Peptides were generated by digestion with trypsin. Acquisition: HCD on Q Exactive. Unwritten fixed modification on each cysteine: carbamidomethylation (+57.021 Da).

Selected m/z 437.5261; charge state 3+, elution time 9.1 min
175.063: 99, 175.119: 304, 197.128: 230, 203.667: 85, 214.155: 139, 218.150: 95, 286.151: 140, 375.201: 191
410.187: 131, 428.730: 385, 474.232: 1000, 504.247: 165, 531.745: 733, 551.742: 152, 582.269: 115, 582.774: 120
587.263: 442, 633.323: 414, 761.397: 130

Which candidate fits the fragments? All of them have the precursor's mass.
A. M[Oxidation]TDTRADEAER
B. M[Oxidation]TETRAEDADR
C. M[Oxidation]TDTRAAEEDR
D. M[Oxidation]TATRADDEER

Answer A: M[Oxidation]TDTRADEAER. For the b and y ions, the match counts are 6 for A, 3 for B, 4 for C and 3 for D.

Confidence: firm, 99%
Interpreted peaks: [(474.232, "y_8^2"), (531.745, "y_9^2"), (175.119, "y_1"), (375.201, "y_3"), (504.247, "y_4"), (286.151, "y_2-H2O"), (582.774, "y_10^2+i"), (582.269, "y_10^2")]